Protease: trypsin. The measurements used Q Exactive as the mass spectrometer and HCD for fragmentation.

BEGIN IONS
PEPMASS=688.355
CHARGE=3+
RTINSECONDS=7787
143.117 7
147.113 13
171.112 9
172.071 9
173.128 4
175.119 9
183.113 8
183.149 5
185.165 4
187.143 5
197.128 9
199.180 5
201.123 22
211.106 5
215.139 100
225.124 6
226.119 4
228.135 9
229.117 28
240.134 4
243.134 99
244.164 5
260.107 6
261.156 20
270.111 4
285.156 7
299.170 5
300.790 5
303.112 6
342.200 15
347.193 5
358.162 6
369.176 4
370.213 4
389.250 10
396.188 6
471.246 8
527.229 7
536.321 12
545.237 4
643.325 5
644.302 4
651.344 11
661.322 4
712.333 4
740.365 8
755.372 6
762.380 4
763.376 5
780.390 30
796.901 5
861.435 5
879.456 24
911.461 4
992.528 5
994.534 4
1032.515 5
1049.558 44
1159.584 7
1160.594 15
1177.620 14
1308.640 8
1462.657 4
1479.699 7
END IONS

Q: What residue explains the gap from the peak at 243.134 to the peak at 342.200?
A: The separation is 99.066, consistent with valine (V) at residue mass 99.068.

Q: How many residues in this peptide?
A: It has 18 residues.

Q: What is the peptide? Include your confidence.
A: LEVELGNMQGLVEDFKNK
Chance of being right: 99%
Competing matches: n/a

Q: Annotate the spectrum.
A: 143.117 -> int. LG-28, 147.113 -> y1, 171.112 -> int. LG, 172.071 -> int. GN, 201.123 -> int. EV-28, 211.106 -> int. EV-18, 215.139 -> a2, 225.124 -> b2-18, 229.117 -> int. EV, 243.134 -> b2, 260.107 -> int. MQ, 261.156 -> y2, 285.156 -> int. LGN, 299.170 -> int. QGL, 303.112 -> int. GNM, 342.200 -> b3, 358.162 -> int. EVE, 389.250 -> y3, 471.246 -> b4, 536.321 -> y4, 651.344 -> y5, 740.365 -> y13(2+), 762.380 -> y6-18, 780.390 -> y6, 796.901 -> y14(2+), 861.435 -> y15(2+), 879.456 -> y7, 992.528 -> y8, 1049.558 -> y9, 1160.594 -> y10-17, 1177.620 -> y10, 1308.640 -> y11, 1479.699 -> y13

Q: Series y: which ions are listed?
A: y1, y2, y3, y4, y5, y6, y7, y8, y9, y10, y11, y13, y14 and y15.

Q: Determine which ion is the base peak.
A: That peak, m/z 215.139, is a2: the first 2 residues (LE), charge 1+, minus CO.

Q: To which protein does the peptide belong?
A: Keratin, type II cytoskeletal 8 (Krt8, Q10758), residues 161 to 178.